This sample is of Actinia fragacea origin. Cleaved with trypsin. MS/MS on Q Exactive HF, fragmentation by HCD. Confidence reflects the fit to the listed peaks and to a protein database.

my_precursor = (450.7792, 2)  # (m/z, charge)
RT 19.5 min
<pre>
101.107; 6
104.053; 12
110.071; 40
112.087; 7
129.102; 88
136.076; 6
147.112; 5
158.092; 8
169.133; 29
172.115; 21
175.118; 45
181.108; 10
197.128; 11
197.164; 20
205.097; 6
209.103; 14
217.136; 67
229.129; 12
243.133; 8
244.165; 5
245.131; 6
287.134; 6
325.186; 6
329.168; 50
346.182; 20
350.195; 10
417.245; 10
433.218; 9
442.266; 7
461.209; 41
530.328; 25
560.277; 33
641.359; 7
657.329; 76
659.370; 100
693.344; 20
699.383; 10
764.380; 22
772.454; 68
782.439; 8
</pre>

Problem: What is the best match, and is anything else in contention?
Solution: KIEIIER 99%

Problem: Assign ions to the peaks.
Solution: 101.107 is a1, 112.087 is imm R-NH3, 158.092 is y1-NH3, 175.118 is y1, 287.134 is y2-NH3, 417.245 is y3, 442.266 is parent-NH3^2+, 530.328 is y4, 641.359 is y5-H2O, 659.370 is y5, 772.454 is y6

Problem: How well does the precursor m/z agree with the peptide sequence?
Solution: Expected m/z 450.7793; deviation -0.2 ppm.

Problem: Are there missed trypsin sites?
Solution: 1 found, after K1.

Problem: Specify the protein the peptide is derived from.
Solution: Trichohyalin-like isoform X1 (LOC116302387, A0A6P8IMB6, Actinia tenebrosa), residues 1841 to 1847.

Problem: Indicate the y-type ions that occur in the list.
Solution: y1, y3, y4, y5 and y6.